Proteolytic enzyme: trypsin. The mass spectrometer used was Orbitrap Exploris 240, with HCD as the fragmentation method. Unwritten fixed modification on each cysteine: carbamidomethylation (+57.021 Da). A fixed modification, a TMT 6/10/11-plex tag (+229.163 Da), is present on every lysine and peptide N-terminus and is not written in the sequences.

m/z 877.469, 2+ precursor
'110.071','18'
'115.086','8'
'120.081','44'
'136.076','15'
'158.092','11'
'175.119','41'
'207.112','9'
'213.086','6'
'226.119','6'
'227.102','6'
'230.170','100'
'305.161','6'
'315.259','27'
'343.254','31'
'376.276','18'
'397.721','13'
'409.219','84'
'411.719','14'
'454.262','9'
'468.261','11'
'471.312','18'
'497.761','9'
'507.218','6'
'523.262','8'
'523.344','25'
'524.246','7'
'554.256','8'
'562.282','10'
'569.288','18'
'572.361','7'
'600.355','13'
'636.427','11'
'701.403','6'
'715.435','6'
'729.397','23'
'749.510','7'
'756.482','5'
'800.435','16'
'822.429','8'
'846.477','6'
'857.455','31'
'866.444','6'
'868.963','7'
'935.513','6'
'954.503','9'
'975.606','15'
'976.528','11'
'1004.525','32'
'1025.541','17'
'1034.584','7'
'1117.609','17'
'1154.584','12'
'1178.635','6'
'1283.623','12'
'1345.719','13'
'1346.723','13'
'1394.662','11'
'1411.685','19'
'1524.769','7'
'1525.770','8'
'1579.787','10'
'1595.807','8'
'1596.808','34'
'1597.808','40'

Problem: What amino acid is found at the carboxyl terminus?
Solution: It is arginine (R).

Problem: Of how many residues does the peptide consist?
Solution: Residue count: 13.

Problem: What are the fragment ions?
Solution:
120.081 immonium F
158.092 y1-NH3
175.119 y1
230.170 whole tag
305.161 y2-NH3
315.259 a1
343.254 b1
409.219 y3
471.312 b2
507.218 y4-NH3
524.246 y4
569.288 y10-NH3(2+)
572.361 a3
600.355 b3
701.403 a4
729.397 b4
800.435 b5
857.455 b6
868.963 p-NH3(2+)
954.503 y8
976.528 a7
1004.525 b7
1025.541 y9
1117.609 b8
1154.584 y10
1283.623 y11
1345.719 b10
1346.723 b10 isotope
1394.662 y12-NH3
1411.685 y12

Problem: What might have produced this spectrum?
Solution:
  IQEEAGFLIDSFR, probability 99%

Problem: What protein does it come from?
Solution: Cytochrome P450 2A4 (Cyp2a4, P15392), residues 149 to 161 (other genes whose proteins hold it: 1).

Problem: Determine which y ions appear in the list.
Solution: y1, y3, y4, y8, y9, y10, y11 and y12.

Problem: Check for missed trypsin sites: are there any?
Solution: No.

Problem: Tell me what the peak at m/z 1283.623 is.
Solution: The peak at m/z 1283.623 comes from y11, that is, the last 11 residues (EEAGFLIDSFR), charge 1+.